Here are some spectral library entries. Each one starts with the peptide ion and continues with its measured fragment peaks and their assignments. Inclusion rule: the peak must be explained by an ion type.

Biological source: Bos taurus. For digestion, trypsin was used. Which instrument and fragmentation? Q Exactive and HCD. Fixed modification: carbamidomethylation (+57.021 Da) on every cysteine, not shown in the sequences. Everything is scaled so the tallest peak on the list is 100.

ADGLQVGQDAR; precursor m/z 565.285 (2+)
159.076	22	a2
175.120	52	y1
187.071	23	b2
216.097	12	a3
244.092	47	b3
246.157	40	y2
286.142	13	DGL internal
299.172	14	GLQ internal
329.182	29	a4
357.179	15	b4
361.184	12	y3
467.220	12	b5-H2O
485.234	27	b5
521.251	45	y10-NH3 2+
546.263	95	y5
556.282	24	p-H2O 2+
645.331	100	y6
756.360	22	y7-NH3
773.388	78	y7
1041.507	73	y10-NH3
Estimated probability: 99%

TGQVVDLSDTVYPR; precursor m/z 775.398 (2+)
159.076	21	b2
175.120	21	y1
272.173	31	y2
287.136	90	b3
358.210	18	a4
386.203	43	b4
435.234	24	y3
600.297	12	b6
635.348	21	y5
837.411	51	y7
950.493	32	y8
1065.524	100	y9
1164.591	84	y10
1263.662	33	y11
Estimated probability: 99%